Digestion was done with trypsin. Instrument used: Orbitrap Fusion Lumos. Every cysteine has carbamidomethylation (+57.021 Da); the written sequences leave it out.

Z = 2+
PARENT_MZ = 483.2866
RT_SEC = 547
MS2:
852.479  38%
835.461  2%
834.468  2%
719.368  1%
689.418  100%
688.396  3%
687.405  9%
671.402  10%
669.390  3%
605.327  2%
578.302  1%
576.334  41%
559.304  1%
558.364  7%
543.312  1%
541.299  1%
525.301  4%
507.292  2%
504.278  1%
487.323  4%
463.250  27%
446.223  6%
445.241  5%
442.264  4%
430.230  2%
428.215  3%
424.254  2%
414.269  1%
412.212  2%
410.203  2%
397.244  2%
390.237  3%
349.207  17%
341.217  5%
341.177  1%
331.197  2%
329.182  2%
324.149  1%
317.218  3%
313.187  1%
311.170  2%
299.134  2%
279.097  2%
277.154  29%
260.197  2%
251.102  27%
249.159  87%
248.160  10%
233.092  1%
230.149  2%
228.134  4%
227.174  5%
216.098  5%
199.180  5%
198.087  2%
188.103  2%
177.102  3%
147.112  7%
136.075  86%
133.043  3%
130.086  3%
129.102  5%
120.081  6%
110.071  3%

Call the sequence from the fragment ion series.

The neutral mass of the precursor (m/z 483.2866, 2+) is 964.559 Da.

With water plus a proton (19.018) as the starting point, the y ladder from the C-terminus reads:
y1 147.112: +128.094 = K
y2 248.160: +101.048 = T
y3 349.207: +101.047 = T
y4 463.250: +114.043 = N
y5 576.334: +113.084 = L/I
y6 689.418: +113.084 = L/I
y7 852.479: +163.061 = Y
Beyond the last y ion, up to the whole peptide (MH+): 113.09 = L/I

b series read N-terminus first; origin at a proton (1.007):
b2 277.154: +276.147 = a gap, perhaps L/I + Y
b3 390.237: +113.083 = L/I

The assignment is LYLLNTTK, and calculation gives its mass as 964.559 Da. Caveat: nothing in these steps tells L from I.

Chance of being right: 99%
Fragment matches:
y1-H2O+ 129.10
y1-NH3+ 130.09
imm(Y) 136.08
y1+ 147.11
internal NT-CO 188.10
internal NT-H2O 198.09
internal LL-CO 199.18
internal NT 216.10
internal LL 227.17
internal LN 228.13
y2-H2O+ 230.15
y2+ 248.16
a2+ 249.16
b2+ 277.15
internal LNT-H2O 311.17
internal LNT 329.18
y3-H2O+ 331.20
internal LLN 341.22
y3+ 349.21
b3+ 390.24
internal LNTT 430.23
internal LLNT 442.26
y4-H2O+ 445.24
y4-NH3+ 446.22
y4+ 463.25
internal YLLN 504.28
y5-NH3+ 559.30
y5+ 576.33
y6-H2O+ 671.40
y6+ 689.42
y7-H2O+ 834.47
y7-NH3+ 835.46
y7+ 852.48